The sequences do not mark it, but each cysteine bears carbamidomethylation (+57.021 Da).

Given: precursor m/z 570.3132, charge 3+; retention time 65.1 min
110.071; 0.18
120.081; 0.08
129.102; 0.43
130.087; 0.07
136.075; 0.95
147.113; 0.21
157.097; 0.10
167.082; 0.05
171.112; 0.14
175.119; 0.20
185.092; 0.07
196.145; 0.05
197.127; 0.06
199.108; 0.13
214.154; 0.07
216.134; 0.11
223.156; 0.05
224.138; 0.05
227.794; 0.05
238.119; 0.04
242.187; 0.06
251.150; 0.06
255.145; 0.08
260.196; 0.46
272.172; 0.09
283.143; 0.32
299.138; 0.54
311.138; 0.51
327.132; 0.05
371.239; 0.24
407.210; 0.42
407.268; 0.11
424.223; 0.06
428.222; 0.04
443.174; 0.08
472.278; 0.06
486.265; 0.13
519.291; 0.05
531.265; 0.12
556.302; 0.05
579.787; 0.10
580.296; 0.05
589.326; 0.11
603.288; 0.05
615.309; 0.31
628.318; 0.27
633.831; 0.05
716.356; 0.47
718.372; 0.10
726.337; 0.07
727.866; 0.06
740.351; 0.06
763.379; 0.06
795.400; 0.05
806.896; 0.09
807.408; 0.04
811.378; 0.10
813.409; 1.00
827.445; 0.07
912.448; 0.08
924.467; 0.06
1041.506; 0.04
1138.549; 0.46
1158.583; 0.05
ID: QLIVPPHLAHGENGAR (0.90)
Error: +0.5 ppm
Share of listed intensity explained: 13%
Backbone bonds with an ion: 8 of 15
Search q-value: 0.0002
From protein: Peptidyl-prolyl cis-trans isomerase FKBP10 (Fkbp10, Q61576)
Organism: Mus musculus
Interpreted peaks: 175.119 -> y_1; 603.288 -> y_6; 740.351 -> y_7; 811.378 -> y_8; 924.467 -> y_9; 531.265 -> y_10++; 1158.583 -> y_11; 579.787 -> y_11++; 628.318 -> y_12++; 224.138 -> b_2-H2O; 214.154 -> a_2; 110.071 -> immonium H
Further peaks fit a co-eluting peptide: YYPTEDVPR (2+, m/z 570.27): 272.172 -> y_2; 327.132 -> b_2; 371.239 -> y_3; 486.265 -> y_4; 615.309 -> y_5; 716.356 -> y_6; 813.409 -> y_7

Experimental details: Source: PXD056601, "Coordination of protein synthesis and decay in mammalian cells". Biological source: Mus musculus. Digestion enzyme: trypsin. Setup: Orbitrap Exploris 480, HCD.